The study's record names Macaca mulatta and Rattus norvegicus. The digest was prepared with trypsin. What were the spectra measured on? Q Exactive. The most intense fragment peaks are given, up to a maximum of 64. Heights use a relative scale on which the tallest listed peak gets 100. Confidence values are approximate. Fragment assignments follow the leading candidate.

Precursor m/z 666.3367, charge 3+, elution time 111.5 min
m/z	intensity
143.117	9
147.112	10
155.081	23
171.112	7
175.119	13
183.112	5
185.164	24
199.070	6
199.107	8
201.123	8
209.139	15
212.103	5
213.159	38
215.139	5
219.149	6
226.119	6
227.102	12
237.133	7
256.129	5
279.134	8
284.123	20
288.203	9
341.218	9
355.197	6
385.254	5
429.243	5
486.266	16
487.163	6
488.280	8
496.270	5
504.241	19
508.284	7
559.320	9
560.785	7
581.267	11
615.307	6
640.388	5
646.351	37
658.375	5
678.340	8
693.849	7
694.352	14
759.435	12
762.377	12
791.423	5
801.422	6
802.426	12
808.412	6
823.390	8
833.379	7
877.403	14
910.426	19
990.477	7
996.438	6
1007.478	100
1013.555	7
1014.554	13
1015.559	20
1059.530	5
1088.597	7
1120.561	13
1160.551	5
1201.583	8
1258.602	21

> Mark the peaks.
147.11: y1
429.24: y4
486.27: y5
615.31: y6
762.38: y7
877.40: y8
990.48: y9
1201.58: y11
1258.60: y12
693.85: y13^2
155.08: b2
284.12: b3
201.12: y2-NH3
256.13: a3

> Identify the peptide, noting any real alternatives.
GPEVDLKGPNLDFEGPNAK
Confidence: confident, 99%

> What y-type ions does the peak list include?
y1, y4, y5, y6, y7, y8, y9, y11, y12 and y13.

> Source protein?
AHNAK nucleoprotein (AHNAK, A0A5F7ZZ82, Macaca mulatta), residues 4902 to 4920; the same sequence is also encoded elsewhere (other genes: 1).